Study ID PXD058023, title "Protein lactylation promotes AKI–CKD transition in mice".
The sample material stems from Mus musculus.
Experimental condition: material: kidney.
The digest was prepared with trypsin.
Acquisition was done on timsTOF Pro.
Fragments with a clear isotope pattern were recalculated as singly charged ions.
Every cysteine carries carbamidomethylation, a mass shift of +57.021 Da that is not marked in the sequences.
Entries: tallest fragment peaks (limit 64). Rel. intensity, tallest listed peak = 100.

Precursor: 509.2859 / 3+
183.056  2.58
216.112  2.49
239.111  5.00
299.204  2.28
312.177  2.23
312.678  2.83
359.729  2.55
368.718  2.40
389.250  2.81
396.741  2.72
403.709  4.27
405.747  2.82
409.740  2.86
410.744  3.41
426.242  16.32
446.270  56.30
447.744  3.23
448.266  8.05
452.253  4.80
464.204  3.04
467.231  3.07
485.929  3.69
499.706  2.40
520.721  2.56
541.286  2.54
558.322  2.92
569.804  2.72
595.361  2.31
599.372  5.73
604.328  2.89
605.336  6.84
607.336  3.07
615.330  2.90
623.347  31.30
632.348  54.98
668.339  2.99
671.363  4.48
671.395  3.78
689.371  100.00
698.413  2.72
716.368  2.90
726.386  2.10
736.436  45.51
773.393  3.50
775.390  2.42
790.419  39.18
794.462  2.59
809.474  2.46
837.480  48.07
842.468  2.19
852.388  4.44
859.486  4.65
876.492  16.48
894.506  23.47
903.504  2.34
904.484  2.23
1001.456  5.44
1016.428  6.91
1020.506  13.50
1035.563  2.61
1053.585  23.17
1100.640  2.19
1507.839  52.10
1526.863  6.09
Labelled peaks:
389.250 y3
446.270 y4
632.348 y5
689.371 y6
790.419 y7
903.504 y8
452.253 y8++
239.111 b2
623.347 b5
312.177 b5++
736.436 b6
368.718 b6++
837.480 b7
894.506 b8
615.330 y5-NH3
671.363 y6-H2O
773.393 y7-NH3
605.336 b5-H2O
876.492 b8-H2O
Candidate peptides:
* THAVK(+86.04)LTGWGTLR (90%)
Monoisotopic mass: 1524.8413 Da
Mass error: -3.5 ppm
Bond coverage: 7 of 12
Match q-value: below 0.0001
Protein: Tubulointerstitial nephritis antigen-like (Tinag, Q9WUR0)
Protein's organism: Mus musculus
Residues the ladder does not order: T1-H2, A3-K5, T11-R13